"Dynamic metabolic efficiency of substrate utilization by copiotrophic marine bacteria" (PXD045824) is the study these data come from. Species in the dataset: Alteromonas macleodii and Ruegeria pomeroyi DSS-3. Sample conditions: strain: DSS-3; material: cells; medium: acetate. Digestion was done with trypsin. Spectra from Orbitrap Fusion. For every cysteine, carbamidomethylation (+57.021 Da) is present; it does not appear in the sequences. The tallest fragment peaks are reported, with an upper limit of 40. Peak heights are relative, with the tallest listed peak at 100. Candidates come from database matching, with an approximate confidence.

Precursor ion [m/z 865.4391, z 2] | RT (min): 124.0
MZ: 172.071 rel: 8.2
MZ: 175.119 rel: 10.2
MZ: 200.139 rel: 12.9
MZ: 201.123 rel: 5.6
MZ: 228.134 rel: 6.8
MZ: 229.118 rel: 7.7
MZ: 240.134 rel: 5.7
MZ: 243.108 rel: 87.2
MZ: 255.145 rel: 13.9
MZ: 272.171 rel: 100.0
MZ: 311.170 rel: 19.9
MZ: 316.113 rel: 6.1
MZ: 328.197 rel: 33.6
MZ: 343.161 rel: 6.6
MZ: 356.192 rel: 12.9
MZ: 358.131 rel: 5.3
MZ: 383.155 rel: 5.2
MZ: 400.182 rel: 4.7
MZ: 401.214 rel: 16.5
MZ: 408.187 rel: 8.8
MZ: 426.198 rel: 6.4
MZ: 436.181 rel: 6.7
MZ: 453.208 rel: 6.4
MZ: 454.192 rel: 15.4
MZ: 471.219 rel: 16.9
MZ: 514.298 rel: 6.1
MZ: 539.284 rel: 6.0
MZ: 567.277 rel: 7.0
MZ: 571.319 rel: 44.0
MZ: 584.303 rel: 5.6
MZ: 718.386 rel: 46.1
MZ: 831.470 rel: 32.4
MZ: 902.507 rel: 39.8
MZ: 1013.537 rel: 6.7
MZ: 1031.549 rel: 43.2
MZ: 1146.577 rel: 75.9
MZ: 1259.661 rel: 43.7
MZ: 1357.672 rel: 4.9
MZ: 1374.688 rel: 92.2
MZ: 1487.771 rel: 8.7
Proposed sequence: AGNIDLDEALFGLEPR
Confidence: 0.99
Mods: none | Chemical formula: C76H120N20O26 | Monoisotopic mass: 1728.8683 Da | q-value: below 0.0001 | Protein match: Large ribosomal subunit protein uL4 (rplD, Q5LLU7) | Position in protein: 13-28 | Taxon: Ruegeria pomeroyi | Observed mass: 1728.864 Da
Marked peaks: 172.071 (int GN) | 175.119 (y1) | 200.139 (int NI-CO) | 201.123 (int ID-CO) | 228.134 (int NI) | 229.118 (int ID) | 243.108 (b3) | 255.145 (y2-NH3) | 272.171 (y2) | 316.113 (int DEA) | 328.197 (a4) | 343.161 (int NID) | 356.192 (b4) | 400.182 (int GNID) | 401.214 (y3) | 453.208 (b5-H2O) | 454.192 (b5-NH3) | 471.219 (b5) | 514.298 (y4) | 567.277 (b6-NH3) | 571.319 (y5) | 584.303 (b6) | 718.386 (y6) | 831.470 (y7) | 902.507 (y8) | 1013.537 (y9-H2O) | 1031.549 (y9) | 1146.577 (y10) | 1259.661 (y11) | 1357.672 (y12-NH3) | 1374.688 (y12) | 1487.771 (y13)